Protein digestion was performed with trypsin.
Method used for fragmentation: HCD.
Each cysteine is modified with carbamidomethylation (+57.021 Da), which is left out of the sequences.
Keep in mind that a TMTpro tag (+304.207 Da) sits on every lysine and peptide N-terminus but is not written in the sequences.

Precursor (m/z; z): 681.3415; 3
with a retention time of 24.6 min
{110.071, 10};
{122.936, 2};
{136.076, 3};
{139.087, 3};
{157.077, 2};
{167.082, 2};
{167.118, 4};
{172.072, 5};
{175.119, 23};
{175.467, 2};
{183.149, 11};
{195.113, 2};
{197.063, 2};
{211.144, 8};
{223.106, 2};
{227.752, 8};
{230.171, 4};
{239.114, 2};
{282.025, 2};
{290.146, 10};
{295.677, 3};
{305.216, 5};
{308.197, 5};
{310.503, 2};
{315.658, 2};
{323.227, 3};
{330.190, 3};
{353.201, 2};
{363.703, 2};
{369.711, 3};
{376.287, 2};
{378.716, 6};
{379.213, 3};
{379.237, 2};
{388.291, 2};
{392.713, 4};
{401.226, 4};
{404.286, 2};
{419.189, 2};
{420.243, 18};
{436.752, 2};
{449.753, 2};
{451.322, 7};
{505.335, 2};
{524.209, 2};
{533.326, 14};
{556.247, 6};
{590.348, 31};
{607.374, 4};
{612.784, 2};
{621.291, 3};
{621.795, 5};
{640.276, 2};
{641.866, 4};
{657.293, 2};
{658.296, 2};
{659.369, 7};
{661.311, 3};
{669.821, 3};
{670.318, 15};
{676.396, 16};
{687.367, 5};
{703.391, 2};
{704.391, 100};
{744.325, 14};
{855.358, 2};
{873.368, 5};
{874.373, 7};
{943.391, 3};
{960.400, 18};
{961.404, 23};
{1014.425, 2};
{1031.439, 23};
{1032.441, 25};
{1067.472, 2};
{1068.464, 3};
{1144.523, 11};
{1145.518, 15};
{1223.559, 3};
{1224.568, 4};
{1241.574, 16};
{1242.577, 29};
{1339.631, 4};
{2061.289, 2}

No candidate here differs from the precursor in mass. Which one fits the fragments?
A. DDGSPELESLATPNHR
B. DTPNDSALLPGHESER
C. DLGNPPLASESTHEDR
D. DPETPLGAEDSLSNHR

Answer: C
Matched fragment ions of the b and y series: 2 for A, 3 for B, 17 for C and 2 for D.

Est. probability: 0.99
Peak labels:
  110.071 imm H
  167.118 int(PP-28)
  172.072 int(GN)
  175.119 y1
  183.149 int(PL-28)
  195.113 int(PP)
  211.144 int(PL)
  239.114 int(TH)
  290.146 y2
  305.216 tag ion
  308.197 int(PPL)
  379.237 int(PPLA)
  419.189 y3
  420.243 b1
  505.335 a2
  533.326 b2
  556.247 y4
  590.348 b3
  612.784 y11-17^2+
  621.291 y11^2+
  657.293 y5
  661.311 y12-17^2+
  669.821 y12^2+
  676.396 a4
  687.367 b4-17
  704.391 b4
  744.325 y6
  855.358 y7-18
  873.368 y7
  960.400 y8
  1031.439 y9
  1032.441 y9 13C
  1144.523 y10
  1145.518 y10 13C
  1223.559 y11-18
  1224.568 y11-18 13C
  1241.574 y11